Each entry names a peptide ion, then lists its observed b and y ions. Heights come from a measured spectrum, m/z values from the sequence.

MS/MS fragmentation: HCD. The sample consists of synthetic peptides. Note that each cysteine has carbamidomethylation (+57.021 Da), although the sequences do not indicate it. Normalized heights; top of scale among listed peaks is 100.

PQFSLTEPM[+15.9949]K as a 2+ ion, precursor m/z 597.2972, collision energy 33
147.113 44 y1+
226.119 100 b2+
294.148 5 y2+
373.187 24 b3+
391.201 76 y3+
460.219 6 b4+
520.244 5 y4+
621.291 16 y5+
734.375 4 y6+
821.407 20 y7+
968.476 37 y8+
1096.534 8 y9+

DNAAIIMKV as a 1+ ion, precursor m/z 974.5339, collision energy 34
230.077 13 b2+
246.181 20 y2+
301.114 51 b3+
372.151 100 b4+
377.222 11 y3+
485.235 52 b5+
490.306 10 y4+
598.320 11 b6+
603.390 3 y5+
729.360 2 b7+
745.464 1 y7+
857.455 1 b8+
859.507 2 y8+

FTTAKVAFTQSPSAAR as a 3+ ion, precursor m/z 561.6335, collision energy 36
175.119 14 y1+
246.156 3 y2+
249.123 14 b2+
251.143 27 y5++
317.193 6 y3+
404.225 25 y4+
501.278 100 y5+
549.303 2 b5+
588.310 64 y6+
648.372 6 b6+
716.369 21 y7+
719.409 14 b7+
817.416 11 y8+
866.477 6 b8+
964.485 13 y9+
967.525 2 b9+
1035.522 19 y10+
1134.590 9 y11+

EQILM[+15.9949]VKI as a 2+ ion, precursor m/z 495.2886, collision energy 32
132.102 12 y1+
258.108 36 b2+
260.197 69 y2+
310.196 7 y5++
359.265 36 y3+
366.738 4 y6++
371.193 4 b3+
484.277 2 b4+
506.301 76 y4+
619.385 100 y5+
631.312 2 b5+
732.469 58 y6+
860.527 1 y7+

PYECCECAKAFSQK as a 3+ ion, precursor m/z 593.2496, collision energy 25
147.113 13 y1+
261.123 30 b2+
275.171 2 y2+
354.706 3 y6++
362.203 6 y3+
390.166 13 b3+
390.224 2 y7++
470.239 6 y8++
509.272 5 y4+
534.761 2 y9++
550.197 4 b4+
580.309 14 y5+
599.720 1 b9++
614.776 9 y10++
635.238 5 b10++
694.791 35 y11++
708.404 6 y6+
708.773 4 b11++
710.227 2 b5+
752.289 3 b12++
759.313 100 y12++
779.441 4 y7+
816.318 4 b13++
839.270 5 b6+
840.844 70 y13++
939.472 3 y8+
999.300 2 b7+
1068.514 2 y9+
1070.338 5 b8+
1198.433 1 b9+
1228.545 1 y10+
1269.470 1 b10+

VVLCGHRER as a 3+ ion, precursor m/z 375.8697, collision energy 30
175.119 26 y1+
199.144 8 b2+
299.164 1 y4++
304.162 3 y2+
327.675 7 y5++
407.690 20 y6++
460.263 1 y3+
464.233 100 y7++
513.767 49 y8++
654.343 3 y5+
814.374 1 y6+